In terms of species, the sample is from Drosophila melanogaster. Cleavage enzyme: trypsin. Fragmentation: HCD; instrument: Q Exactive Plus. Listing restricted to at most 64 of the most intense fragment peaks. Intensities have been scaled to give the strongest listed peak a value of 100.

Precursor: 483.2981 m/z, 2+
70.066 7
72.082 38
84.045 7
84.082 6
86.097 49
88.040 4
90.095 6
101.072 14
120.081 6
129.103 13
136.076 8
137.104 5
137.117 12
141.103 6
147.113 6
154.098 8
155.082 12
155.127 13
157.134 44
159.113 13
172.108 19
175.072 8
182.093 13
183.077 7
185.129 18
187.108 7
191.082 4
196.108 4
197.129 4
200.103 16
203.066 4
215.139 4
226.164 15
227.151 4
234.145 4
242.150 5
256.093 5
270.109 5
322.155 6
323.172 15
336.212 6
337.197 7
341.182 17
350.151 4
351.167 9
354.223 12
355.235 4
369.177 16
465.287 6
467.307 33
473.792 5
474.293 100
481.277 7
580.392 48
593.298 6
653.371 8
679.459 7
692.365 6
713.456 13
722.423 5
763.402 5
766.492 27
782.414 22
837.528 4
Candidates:
  QASVIIQAK(+8.01) - secure
Calculated mass: 964.5797 Da | Mass error: +2.0 ppm | Matched intensity: 62%
Assignments:
| m/z | ion |
|---|---|
| 474.293 | precursor-H2O 2+ |
| 86.097 | imm L/I |
| 580.392 | y(5) |
| 72.082 | imm V |
| 467.307 | y(4) |
| 766.492 | y(7) |
| 172.108 | a(2) |
| 200.103 | b(2) |
| 369.177 | b(4)-NH3 |
| 226.164 | y(2) |
| 101.072 | a(1) |
| 182.093 | b(2)-H2O |
| 155.127 | y(1) |
| 159.113 | internal SV-CO |
| 354.223 | y(3) |
| 137.117 | y(1)-H2O |
| 183.077 | b(2)-NH3 |
| 187.108 | internal SV |
| 84.045 | imm Q-NH3 |
| 679.459 | y(6) |
| 337.197 | y(3)-NH3 |
| 481.277 | b(5)-H2O |
| 336.212 | y(3)-H2O |
| 722.423 | b(7)-H2O |
| 242.150 | internal IQ |
| 270.109 | b(3)-NH3 |
| 837.528 | y(8) |
| 355.235 | internal IIQ |